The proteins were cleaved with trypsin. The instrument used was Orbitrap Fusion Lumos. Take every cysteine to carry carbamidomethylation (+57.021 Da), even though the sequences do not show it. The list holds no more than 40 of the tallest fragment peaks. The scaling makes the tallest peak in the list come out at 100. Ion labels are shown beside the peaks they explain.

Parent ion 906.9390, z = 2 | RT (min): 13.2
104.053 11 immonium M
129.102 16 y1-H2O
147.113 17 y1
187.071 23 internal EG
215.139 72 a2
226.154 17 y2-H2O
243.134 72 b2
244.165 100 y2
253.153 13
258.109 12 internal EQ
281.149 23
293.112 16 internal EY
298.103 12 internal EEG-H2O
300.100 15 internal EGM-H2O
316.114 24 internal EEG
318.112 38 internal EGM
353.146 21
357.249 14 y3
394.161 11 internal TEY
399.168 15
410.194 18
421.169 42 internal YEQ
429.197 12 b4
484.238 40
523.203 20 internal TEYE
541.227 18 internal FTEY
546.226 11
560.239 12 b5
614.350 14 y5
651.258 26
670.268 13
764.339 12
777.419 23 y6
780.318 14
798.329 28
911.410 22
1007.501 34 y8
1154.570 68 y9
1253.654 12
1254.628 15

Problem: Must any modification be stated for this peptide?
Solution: No, none.

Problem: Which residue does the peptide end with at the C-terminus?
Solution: Lysine, K.

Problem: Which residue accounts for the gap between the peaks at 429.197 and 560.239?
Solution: The gap comes to 131.042. The residue that fits is methionine (M), residue mass 131.040.

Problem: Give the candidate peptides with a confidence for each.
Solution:
- LEEGMVFTEYEQIPK, 0.99